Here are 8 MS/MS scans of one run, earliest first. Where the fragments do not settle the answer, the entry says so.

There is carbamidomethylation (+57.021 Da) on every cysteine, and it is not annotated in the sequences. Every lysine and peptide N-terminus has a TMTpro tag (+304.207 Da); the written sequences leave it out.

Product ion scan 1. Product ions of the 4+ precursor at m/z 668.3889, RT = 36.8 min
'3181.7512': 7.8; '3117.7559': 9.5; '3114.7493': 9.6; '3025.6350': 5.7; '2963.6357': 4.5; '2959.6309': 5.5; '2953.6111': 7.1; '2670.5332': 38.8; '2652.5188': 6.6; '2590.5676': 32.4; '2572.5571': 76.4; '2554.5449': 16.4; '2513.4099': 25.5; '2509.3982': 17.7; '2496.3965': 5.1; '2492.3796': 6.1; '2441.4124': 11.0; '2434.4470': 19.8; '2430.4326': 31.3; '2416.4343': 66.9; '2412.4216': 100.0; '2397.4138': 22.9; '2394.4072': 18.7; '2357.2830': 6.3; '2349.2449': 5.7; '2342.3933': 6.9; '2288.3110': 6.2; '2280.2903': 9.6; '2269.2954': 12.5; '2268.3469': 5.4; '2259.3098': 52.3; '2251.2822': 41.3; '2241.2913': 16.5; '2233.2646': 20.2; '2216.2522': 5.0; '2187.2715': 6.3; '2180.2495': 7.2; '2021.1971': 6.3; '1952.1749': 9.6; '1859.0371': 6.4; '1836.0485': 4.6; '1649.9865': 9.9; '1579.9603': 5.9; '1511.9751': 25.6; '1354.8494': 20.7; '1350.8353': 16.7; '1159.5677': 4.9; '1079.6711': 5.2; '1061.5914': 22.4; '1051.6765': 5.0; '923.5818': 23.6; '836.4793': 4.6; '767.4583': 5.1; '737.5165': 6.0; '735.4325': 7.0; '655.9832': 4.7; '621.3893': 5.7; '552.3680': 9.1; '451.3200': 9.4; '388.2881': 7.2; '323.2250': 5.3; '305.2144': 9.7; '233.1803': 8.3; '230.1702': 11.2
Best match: KADGVKPQTNS(ph)TK 95%
Peak identities:
305.2144,intact tag
451.3200,y1+
552.3680,y2+
621.3893,y3-H3PO4+
735.4325,y4-H3PO4+
737.5165,b1+
836.4793,y5-H3PO4+
923.5818,b3+
1051.6765,a5+
1061.5914,y7-H3PO4+
1079.6711,b5+
1159.5677,y7+
1511.9751,b6+
1649.9865,y10-H3PO4+
1836.0485,y12-H3PO4+
1952.1749,b10+
2021.1971,b11-H3PO4+
2670.5332,p+

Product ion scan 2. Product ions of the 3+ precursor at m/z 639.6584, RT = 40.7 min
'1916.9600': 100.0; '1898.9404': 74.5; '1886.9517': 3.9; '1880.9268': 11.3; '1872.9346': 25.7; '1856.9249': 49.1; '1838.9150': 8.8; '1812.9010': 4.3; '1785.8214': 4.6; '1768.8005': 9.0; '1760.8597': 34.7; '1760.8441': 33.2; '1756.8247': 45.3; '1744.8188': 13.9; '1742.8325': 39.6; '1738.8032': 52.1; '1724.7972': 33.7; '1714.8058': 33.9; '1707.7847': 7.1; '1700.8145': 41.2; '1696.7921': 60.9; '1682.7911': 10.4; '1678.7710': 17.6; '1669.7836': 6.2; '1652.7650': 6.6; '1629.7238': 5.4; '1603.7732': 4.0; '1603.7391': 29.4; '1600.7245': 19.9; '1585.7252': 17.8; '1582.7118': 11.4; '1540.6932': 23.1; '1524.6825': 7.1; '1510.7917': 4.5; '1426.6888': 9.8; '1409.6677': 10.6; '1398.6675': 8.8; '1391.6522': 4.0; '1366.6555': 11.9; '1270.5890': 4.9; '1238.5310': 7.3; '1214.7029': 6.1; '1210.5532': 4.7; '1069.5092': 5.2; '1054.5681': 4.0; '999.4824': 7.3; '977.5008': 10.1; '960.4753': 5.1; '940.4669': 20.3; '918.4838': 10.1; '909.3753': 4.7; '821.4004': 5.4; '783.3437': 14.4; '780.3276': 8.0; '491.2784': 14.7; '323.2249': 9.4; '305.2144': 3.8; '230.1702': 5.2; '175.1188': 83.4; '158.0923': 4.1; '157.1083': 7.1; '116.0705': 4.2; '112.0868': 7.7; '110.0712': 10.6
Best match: ADQLADESLESTRR with a sodium ion in place of a proton (+21.982 Da); the site is not settled 40%
Peak identities:
112.0868,Imm-R-NH3
157.1083,y1-H2O+
158.0923,y1-NH3+
175.1188,y1+
305.2144,intact tag
491.2784,b2+
940.4669,b6+
960.4753,y8-NH3+
977.5008,y8+
1069.5092,b7+
1398.6675,b10+
1409.6677,y12-NH3+
1426.6888,y12+
1524.6825,y13-NH3+
1916.9600,p+

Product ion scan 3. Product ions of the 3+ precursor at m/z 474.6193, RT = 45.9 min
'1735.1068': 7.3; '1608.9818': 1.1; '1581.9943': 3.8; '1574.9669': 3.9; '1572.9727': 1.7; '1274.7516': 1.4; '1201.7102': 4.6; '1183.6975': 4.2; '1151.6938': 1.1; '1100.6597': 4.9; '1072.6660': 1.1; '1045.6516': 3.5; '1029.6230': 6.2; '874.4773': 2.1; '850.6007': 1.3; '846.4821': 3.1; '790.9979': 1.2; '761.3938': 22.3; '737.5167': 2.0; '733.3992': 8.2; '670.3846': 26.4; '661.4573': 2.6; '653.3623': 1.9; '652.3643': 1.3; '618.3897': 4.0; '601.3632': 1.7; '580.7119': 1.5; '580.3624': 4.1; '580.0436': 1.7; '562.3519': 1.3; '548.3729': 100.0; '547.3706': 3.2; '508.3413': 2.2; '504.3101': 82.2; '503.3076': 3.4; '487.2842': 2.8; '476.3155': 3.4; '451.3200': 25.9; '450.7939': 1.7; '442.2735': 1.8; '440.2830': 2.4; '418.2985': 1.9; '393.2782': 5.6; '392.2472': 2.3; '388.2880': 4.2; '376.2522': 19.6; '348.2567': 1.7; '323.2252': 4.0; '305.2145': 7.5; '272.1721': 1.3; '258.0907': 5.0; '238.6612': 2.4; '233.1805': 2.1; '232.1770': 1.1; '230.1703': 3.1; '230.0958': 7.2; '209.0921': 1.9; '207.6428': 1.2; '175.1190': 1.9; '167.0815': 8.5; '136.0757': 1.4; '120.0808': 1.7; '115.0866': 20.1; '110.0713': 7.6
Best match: AQPCIPK 99%
Peak identities:
230.0958,int PC-CO
258.0907,int PC
305.2145,intact tag
348.2567,a1+
376.2522,b1+
451.3200,y1+
476.3155,a2+
487.2842,b2-NH3+
504.3101,b2+
548.3729,y2+
601.3632,b3+
661.4573,y3+
733.3992,a4+
761.3938,b4+
846.4821,a5+
874.4773,b5+

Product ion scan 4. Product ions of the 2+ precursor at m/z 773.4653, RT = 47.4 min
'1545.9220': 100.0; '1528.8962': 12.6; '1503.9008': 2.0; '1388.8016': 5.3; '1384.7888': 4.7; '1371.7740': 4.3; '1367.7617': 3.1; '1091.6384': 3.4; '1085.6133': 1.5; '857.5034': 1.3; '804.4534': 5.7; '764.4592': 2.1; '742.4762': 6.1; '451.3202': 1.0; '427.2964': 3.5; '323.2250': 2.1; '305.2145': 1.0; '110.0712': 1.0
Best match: unassigned

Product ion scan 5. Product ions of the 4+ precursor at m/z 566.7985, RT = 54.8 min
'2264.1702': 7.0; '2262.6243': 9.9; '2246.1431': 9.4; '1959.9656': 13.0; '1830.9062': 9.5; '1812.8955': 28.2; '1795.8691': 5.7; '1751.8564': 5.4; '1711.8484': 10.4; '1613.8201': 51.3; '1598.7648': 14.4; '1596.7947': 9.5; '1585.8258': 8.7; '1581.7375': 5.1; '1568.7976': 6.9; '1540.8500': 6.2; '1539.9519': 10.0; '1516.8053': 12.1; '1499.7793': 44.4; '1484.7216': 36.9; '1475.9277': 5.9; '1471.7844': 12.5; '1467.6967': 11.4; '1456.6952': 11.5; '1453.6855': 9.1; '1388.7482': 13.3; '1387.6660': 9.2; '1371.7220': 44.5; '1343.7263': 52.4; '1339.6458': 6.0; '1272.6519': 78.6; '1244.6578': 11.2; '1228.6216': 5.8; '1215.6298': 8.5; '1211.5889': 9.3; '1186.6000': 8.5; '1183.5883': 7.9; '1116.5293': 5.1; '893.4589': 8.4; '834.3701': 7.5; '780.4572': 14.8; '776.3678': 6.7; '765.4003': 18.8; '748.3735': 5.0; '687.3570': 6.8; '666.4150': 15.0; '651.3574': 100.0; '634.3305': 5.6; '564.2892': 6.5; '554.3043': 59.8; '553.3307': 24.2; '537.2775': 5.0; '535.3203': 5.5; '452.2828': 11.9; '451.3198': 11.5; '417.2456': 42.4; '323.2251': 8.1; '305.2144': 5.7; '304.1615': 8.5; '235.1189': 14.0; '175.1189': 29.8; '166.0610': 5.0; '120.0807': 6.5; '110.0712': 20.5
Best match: unknown

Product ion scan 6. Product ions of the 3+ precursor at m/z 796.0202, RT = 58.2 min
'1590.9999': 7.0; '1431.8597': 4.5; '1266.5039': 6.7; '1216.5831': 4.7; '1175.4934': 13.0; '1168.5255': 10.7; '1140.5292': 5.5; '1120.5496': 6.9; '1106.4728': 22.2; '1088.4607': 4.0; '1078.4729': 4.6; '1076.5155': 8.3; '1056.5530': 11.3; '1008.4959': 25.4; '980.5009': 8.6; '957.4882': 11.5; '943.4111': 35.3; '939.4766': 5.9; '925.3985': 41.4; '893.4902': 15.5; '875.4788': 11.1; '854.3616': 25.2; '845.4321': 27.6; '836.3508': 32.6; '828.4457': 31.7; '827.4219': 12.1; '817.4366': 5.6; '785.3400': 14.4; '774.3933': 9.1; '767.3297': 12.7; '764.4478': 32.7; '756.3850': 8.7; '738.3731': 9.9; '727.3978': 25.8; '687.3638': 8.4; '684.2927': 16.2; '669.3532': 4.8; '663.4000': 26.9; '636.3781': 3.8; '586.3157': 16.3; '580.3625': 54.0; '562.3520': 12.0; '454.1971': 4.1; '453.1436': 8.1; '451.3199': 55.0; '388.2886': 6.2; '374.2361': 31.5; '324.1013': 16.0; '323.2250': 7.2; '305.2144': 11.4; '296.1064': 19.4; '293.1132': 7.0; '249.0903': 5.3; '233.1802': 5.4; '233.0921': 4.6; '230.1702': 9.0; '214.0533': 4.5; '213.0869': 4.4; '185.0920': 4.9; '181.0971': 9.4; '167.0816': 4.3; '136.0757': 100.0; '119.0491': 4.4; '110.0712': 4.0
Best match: S(ph)PDTSAYCYETM(ox)EK 99%
Peak identities:
136.0757,Imm-Y
185.0920,int PD-CO
213.0869,int PD
249.0903,int TM(ox)
293.1132,int YE
296.1064,int YC-CO
305.2144,intact tag
324.1013,int YC
451.3199,y1+
453.1436,int CYE
562.3520,y2-H2O+
580.3625,y2+
586.3157,b3-H3PO4+
663.4000,y3-CH4SO+
684.2927,b3+
687.3638,b4-H3PO4+
727.3978,y3+
764.4478,y4-CH4SO+
767.3297,b4-H2O+
774.3933,b5-H3PO4+
785.3400,b4+
828.4457,y4+
845.4321,b6-H3PO4+
854.3616,b5-H2O+
893.4902,y5-CH4SO+
925.3985,b6-H2O+
939.4766,y5-H2O+
943.4111,b6+
957.4882,y5+
1008.4959,b7-H3PO4+
1056.5530,y6-CH4SO+
1078.4729,a7+
1088.4607,b7-H2O+
1106.4728,b7+
1120.5496,y6+
1168.5255,b8-H3PO4+
1216.5831,y7-CH4SO+
1266.5039,b8+

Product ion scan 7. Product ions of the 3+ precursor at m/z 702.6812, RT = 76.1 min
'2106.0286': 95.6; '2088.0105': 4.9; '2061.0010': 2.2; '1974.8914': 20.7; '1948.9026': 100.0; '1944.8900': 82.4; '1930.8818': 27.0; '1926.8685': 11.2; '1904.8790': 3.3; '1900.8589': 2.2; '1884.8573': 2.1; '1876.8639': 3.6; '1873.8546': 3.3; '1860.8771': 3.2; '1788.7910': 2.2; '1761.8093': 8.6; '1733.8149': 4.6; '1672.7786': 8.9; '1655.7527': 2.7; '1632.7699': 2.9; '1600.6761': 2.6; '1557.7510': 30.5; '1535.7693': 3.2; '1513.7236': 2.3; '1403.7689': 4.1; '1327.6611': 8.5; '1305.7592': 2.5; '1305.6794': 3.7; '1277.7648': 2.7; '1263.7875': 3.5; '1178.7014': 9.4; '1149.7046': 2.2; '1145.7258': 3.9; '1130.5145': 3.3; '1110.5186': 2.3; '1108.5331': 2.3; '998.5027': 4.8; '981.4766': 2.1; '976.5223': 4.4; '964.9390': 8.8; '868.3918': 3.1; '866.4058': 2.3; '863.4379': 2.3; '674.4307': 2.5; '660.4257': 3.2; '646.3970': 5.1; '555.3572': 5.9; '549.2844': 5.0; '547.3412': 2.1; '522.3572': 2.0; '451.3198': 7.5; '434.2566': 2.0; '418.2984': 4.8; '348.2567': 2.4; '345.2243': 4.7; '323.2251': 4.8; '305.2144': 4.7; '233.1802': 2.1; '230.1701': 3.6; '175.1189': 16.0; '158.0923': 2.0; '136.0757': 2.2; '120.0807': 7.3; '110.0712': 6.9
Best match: EDTESLEIFQNEVAR plus a sodium ion in place of a proton (+21.982 Da), site not determined 90%
Peak identities:
120.0807,Imm-F
158.0923,y1-NH3+
175.1189,y1+
305.2144,intact tag
345.2243,y3+
434.2566,b1+
549.2844,b2+
863.4379,y7+
976.5223,y8+
1130.5145,b7+
1305.6794,y11+
1557.7510,y13+
1632.7699,b11+
1655.7527,y14-NH3+
1672.7786,y14+
1733.8149,a12+
1761.8093,b12+
1860.8771,b13+
2106.0286,p+

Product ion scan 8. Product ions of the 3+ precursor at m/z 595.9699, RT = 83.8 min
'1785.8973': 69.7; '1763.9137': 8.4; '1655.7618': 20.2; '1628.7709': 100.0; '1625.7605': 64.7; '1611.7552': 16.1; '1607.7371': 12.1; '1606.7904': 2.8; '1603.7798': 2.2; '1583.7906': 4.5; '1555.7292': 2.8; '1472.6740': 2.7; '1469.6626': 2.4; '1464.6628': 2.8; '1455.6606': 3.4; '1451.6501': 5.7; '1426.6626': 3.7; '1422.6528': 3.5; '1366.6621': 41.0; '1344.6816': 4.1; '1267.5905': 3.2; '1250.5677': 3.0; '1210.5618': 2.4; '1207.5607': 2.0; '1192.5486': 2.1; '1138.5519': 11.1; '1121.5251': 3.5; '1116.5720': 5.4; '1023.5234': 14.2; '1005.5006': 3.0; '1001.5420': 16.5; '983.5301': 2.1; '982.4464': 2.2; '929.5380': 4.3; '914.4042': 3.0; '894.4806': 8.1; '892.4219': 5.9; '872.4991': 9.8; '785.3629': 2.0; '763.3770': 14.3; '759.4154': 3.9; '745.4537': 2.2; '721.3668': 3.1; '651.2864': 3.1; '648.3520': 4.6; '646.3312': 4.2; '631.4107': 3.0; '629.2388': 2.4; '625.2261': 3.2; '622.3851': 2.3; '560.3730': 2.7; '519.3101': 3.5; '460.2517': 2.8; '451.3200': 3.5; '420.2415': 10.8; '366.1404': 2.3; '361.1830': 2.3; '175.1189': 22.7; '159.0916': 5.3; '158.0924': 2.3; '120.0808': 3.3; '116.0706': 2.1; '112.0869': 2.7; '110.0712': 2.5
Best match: DVEDEILWVGER plus a sodium ion in place of a proton (+21.982 Da), site not determined 90%
Peak identities:
112.0869,Imm-R-NH3
158.0924,y1-NH3+
159.0916,Imm-W
175.1189,y1+
361.1830,y3+
420.2415,b1+
460.2517,y4+
519.3101,b2+
646.3312,y5+
648.3520,b3+
759.4154,y6+
763.3770,b4+
872.4991,y7+
914.4042,b5+
1023.5234,y8+
1121.5251,y9-NH3+
1138.5519,y9+
1250.5677,y10-NH3+
1267.5905,y10+
1366.6621,y11+
1785.8973,p+

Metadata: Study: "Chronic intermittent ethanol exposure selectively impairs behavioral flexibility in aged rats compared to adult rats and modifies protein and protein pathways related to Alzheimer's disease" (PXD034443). Organism(s): Rattus norvegicus. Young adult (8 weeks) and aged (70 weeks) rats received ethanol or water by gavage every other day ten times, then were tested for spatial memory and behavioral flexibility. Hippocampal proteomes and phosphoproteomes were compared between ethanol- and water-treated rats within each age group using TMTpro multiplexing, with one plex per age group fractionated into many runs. Sample conditions: material: hippocampus; time: aged (70 weeks old at start); tmt mix: ethanol gavage and water gavage rats; fraction: 8. Enzyme used for proteolysis: trypsin. Run on Q Exactive HF.